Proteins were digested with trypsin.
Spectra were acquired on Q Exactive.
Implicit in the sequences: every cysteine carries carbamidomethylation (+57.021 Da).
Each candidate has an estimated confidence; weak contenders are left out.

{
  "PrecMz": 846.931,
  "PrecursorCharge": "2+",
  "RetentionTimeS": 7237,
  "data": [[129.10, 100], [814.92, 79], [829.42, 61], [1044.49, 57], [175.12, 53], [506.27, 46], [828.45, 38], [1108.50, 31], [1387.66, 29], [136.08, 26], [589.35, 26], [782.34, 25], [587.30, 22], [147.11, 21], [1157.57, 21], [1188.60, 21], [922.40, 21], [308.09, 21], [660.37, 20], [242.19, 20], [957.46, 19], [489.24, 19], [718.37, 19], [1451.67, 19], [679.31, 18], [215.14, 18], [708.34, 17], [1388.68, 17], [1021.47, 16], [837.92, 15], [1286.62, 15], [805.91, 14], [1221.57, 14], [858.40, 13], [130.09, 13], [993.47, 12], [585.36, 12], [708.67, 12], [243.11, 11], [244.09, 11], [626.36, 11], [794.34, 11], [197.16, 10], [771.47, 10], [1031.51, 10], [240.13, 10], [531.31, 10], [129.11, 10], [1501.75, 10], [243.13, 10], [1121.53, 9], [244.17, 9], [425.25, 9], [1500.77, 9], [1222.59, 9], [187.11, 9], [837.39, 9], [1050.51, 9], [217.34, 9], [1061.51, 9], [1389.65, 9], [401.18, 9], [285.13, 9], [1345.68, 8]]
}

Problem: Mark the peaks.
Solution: 175.12 y1, 679.31 y5, 794.34 y6, 922.40 y7, 1021.47 y8, 1108.50 y9, 1221.57 y10, 1451.67 y12, 242.19 b2, 585.36 b5, 771.47 b7, 957.46 y8-CH4SO, 1044.49 y9-CH4SO, 1286.62 y11-CH4SO, 814.92 precursor-CH4SO++, 837.92 precursor-H2O++, 129.11 imm R

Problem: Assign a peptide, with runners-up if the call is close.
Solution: KLTELSVQDEEVM[+15.9949]R, 0.99

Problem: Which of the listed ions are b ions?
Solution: b2, b5 and b7.

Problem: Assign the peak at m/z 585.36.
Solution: The peak at m/z 585.36 comes from b5, that is, the first 5 residues (KLTEL), charge 1+.

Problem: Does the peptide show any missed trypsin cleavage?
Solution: It contains 1, located after K1.